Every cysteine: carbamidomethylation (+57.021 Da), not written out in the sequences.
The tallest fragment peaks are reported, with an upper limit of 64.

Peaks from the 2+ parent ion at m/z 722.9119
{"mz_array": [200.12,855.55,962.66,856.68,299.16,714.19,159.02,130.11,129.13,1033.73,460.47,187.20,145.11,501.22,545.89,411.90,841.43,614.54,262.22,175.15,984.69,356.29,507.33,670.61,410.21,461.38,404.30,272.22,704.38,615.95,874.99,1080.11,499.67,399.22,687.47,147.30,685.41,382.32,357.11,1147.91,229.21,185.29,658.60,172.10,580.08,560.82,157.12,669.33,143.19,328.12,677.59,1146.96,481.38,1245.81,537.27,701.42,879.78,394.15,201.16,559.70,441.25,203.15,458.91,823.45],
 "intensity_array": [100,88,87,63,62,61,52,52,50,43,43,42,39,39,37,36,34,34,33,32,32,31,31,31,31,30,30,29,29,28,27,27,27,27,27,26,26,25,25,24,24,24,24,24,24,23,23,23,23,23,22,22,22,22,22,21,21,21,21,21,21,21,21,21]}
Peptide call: QAVIAPYLQSVQK, probability 0.98
Precursor mass error: +0.5 ppm; Share of listed intensity explained: 28%; Protein match: Peptidyl-prolyl cis-trans isomerase C (DR_1063, Q9RVG6); Order not shown by the fragments: Q1-A2, P6-Q9, S10-Q12
Peak annotations: 129.13 is y1-H2O, 147.30 is y1, 172.10 is a2, 200.12 is b2, 299.16 is b3, 356.29 is y3-H2O, 685.41 is y6-NH3, 714.19 is prec-H2O(2+), 962.66 is y8, 984.69 is b9, 1033.73 is y9, 1146.96 is y10, 1245.81 is y11

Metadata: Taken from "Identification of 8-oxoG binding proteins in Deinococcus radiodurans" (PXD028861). Origin (species): Deinococcus radiodurans R1 = ATCC 13939 = DSM 20539. Sample details: strain: R1 (ATCC 13939); material: whole-cell lysate; genotype: wild type; treatment: 8-oxoG-modified RNA bait; medium: TGY; time: harvested at OD600 0.8; extract: RNA affinity pull-down eluate. Protease: trypsin. The spectra were recorded with HCD fragmentation. Fragment masses are of low resolution, good to about 0.5 m/z.